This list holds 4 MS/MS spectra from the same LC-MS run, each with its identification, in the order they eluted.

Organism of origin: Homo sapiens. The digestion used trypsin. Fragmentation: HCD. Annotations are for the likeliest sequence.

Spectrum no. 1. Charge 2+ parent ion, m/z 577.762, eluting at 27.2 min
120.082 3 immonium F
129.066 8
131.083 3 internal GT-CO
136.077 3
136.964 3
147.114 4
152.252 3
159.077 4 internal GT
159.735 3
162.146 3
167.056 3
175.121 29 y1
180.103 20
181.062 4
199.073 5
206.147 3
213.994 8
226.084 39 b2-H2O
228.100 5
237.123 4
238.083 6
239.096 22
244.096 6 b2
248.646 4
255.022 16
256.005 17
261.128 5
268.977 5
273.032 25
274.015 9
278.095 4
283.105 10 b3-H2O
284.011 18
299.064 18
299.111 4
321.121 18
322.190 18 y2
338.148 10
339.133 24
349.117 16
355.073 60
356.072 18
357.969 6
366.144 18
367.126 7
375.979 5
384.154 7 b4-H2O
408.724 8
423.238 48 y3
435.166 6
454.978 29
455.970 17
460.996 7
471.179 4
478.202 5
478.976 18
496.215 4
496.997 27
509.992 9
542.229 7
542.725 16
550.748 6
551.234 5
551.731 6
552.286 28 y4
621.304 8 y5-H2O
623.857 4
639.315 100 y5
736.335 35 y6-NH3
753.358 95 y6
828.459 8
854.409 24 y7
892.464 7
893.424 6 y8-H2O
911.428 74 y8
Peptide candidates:
  ENGTNSETFR (near certain)

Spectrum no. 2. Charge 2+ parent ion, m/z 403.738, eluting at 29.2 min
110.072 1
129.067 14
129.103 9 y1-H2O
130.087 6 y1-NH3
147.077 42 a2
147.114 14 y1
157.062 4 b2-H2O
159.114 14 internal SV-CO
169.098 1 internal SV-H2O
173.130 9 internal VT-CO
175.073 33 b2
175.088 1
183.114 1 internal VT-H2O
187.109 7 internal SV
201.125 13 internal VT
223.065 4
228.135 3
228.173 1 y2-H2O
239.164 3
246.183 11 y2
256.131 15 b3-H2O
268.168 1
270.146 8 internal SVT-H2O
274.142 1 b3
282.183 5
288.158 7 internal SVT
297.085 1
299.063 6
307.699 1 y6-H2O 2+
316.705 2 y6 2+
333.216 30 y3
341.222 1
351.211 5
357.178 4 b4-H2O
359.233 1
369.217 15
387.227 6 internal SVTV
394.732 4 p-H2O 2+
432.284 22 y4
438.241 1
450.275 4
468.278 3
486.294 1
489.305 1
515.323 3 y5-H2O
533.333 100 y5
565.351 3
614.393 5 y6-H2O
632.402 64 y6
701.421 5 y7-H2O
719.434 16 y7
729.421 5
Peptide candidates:
  SSVTVSVK (near certain)

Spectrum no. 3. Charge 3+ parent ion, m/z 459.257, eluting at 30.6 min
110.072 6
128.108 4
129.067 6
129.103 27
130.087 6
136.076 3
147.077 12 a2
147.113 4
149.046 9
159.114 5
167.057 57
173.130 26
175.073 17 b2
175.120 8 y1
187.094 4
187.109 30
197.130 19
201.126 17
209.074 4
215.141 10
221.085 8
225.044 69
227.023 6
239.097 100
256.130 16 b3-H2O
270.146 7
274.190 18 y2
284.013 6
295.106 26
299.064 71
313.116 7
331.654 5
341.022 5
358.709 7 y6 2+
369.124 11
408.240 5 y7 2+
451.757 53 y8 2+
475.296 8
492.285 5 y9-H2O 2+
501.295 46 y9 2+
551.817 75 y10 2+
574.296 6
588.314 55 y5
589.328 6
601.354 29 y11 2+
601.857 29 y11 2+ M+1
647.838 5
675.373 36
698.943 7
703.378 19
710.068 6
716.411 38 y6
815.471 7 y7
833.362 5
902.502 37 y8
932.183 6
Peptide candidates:
  SSVTVSVKGQEVR (very likely)

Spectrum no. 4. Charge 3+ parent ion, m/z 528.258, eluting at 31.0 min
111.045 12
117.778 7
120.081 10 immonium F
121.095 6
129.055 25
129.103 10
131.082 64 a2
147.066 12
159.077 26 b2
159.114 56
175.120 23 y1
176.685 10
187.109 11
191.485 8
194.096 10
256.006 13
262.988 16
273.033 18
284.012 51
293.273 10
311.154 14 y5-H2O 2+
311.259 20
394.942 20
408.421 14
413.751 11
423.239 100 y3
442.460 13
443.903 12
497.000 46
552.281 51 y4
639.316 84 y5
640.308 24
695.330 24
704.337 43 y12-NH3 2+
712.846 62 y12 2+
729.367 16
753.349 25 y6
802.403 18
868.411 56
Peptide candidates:
  SALREN[Deamidated]GTNSETFR (near certain)